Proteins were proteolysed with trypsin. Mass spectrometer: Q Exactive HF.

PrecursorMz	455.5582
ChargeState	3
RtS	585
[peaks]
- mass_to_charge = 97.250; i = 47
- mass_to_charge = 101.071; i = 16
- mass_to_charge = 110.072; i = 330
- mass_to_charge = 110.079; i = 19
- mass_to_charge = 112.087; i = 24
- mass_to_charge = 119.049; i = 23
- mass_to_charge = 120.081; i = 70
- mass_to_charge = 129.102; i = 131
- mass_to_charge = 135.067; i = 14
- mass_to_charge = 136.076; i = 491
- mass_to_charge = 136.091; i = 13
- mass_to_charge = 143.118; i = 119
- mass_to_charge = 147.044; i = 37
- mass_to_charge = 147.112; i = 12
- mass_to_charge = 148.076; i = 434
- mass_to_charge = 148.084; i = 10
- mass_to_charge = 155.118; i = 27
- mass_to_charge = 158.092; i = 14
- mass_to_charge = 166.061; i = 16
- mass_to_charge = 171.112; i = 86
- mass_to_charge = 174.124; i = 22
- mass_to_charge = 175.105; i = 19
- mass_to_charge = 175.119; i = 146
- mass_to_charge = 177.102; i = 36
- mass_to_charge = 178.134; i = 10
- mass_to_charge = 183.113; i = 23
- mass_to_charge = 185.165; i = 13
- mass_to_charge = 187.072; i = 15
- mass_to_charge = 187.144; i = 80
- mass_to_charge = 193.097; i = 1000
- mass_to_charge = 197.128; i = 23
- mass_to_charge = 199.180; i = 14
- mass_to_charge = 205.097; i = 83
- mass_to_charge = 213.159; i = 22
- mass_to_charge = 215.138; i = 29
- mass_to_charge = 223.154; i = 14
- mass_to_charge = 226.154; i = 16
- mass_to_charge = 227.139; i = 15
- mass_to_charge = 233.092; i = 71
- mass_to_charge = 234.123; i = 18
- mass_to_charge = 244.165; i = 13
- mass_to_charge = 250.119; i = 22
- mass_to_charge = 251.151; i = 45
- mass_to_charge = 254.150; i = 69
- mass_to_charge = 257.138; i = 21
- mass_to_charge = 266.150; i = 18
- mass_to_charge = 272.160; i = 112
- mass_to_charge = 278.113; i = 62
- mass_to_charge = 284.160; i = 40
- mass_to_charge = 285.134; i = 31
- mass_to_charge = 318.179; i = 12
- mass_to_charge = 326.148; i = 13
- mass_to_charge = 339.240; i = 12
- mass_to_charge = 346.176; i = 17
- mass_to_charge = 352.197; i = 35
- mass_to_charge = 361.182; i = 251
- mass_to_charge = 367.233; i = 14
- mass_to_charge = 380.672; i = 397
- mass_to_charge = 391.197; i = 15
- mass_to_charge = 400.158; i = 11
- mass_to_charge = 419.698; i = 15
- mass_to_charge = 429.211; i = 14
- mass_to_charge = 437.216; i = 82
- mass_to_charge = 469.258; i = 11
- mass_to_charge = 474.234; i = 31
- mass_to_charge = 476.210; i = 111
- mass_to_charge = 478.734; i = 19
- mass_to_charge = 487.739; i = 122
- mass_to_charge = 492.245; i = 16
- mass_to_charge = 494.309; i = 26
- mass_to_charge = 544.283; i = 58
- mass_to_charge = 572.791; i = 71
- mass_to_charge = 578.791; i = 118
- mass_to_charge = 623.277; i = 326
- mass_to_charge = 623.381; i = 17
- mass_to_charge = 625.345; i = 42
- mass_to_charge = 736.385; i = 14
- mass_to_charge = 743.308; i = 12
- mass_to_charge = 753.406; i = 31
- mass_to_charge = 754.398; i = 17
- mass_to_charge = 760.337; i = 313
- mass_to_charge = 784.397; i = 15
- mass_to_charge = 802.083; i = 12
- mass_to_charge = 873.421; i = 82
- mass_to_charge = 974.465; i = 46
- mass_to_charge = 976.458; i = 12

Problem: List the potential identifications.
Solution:
* (cam)-YGLTLHFDGER: 0.85

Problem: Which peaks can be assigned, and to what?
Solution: 193.097 [a_1] | 136.076 [immonium Y] | 380.672 [y_6++] | 110.072 [immonium H] | 623.277 [y_5] | 760.337 [y_6] | 361.182 [y_3] | 175.119 [y_1] | 487.739 [y_8++] | 143.118 [internal-GL-CO] | 272.160 [internal-GLT] | 476.210 [y_4] | 171.112 [internal-GL] | 873.421 [y_7] | 437.216 [y_7++] | 187.144 [internal-LT-CO] | 572.791 [y_10++] | 120.081 [immonium F] | 254.150 [internal-GLT-H2O] | 278.113 [b_2] | 544.283 [y_9++] | 974.465 [y_8] | 251.151 [internal-LH] | 352.197 [internal-TLH] | 474.234 [b_4-H2O] | 285.134 [internal-HF] | 215.138 [internal-LT] | 112.087 [immonium R-NH3] | 197.128 [internal-LT-H2O] | 250.119 [a_2] | 257.138 [internal-HF-CO] | 478.734 [y_8-H2O++] | 492.245 [b_4] | 187.072 [internal-GE] | 391.197 [b_3] | 223.154 [internal-LH-CO] | 158.092 [y_1-NH3] | 743.308 [y_6-NH3]